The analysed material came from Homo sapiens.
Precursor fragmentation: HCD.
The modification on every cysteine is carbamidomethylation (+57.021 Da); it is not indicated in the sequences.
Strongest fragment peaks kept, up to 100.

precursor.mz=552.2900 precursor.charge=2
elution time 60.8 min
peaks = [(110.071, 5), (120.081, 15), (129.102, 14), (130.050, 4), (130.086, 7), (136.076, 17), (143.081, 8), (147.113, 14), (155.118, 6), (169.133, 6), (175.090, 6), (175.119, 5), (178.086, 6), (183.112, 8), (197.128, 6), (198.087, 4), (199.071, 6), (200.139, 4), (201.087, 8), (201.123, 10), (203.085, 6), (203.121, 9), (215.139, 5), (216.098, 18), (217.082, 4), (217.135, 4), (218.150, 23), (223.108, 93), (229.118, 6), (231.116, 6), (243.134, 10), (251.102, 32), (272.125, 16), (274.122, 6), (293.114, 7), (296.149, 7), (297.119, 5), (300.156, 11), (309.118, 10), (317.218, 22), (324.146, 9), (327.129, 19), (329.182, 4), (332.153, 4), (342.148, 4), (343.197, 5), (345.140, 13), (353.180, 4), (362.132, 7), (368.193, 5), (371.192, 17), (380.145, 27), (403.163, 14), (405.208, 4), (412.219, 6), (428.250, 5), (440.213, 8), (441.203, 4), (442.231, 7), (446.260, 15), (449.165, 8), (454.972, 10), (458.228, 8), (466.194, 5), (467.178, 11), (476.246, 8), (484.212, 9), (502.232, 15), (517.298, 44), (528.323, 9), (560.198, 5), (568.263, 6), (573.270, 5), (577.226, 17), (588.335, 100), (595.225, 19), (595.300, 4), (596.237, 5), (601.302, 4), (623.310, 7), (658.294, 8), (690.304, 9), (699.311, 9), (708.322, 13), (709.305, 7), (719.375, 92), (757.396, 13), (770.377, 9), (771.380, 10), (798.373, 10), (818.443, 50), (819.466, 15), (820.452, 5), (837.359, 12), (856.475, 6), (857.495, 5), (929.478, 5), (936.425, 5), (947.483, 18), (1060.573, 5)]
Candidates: {"(carb)-IEVMAAEVAK": "99%"}
Formula: C47H82N12O16S | Calculated monoisotopic mass: 1102.5692 Da | Precursor mass error: -3.4 ppm | Share of listed intensity explained: 39% | Backbone bonds with an ion: 9 of 9 | From protein: Structural maintenance of chromosomes protein 2 (SMC2, O95347)
Peak assignments:
| m/z | ion |
|---|---|
| 129.102 | a1 |
| 130.086 | y1-NH3 |
| 147.113 | y1 |
| 200.139 | y2-H2O |
| 201.123 | y2-NH3 |
| 218.150 | y2 |
| 272.125 | int AAE |
| 274.122 | int MAA |
| 300.156 | int AEV |
| 317.218 | y3 |
| 371.192 | int AAEV |
| 403.163 | int MAAE |
| 428.250 | y4-H2O |
| 446.260 | y4 |
| 517.298 | y5 |
| 588.335 | y6 |
| 719.375 | y7 |
| 818.443 | y8 |
| 929.478 | y9-H2O |
| 947.483 | y9 |